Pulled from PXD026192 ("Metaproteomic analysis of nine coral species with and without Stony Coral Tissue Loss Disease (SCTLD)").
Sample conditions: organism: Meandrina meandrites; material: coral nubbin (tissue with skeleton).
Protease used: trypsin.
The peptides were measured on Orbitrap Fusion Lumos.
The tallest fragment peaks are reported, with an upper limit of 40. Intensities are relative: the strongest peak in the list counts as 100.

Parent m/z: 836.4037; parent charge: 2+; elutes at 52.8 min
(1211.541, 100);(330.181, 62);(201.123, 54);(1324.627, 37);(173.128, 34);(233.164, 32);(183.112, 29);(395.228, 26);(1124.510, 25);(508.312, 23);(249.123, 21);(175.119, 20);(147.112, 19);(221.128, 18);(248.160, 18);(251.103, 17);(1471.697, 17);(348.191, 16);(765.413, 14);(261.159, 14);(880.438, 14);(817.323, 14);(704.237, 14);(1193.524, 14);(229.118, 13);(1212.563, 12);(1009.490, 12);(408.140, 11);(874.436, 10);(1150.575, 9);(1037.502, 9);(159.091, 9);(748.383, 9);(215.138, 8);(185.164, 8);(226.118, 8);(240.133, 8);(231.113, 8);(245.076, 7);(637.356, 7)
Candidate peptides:
  VTFLSDEDQELFTK, fairly high
Modified residues: none
Theoretical neutral mass: 1670.8039 Da
Mass error: -6.6 ppm
Explained intensity: 79%
What each peak is: y(10) = 1211.541 | b(3)-18 = 330.181 | b(2) = 201.123 | y(11) = 1324.627 | a(2) = 173.128 | int. FL-28 = 233.164 | b(2)-18 = 183.112 | y(3) = 395.228 | y(9) = 1124.510 | y(4) = 508.312 | int. TF = 249.123 | y(1) = 147.112 | int. TF-28 = 221.128 | y(2) = 248.160 | y(12) = 1471.697 | b(3) = 348.191 | y(6) = 765.413 | int. FL = 261.159 | y(7) = 880.438 | y(10)-18 = 1193.524 | y(8) = 1009.490 | y(6)-17 = 748.383 | int. TF-18 = 231.113 | int. DE = 245.076 | y(5) = 637.356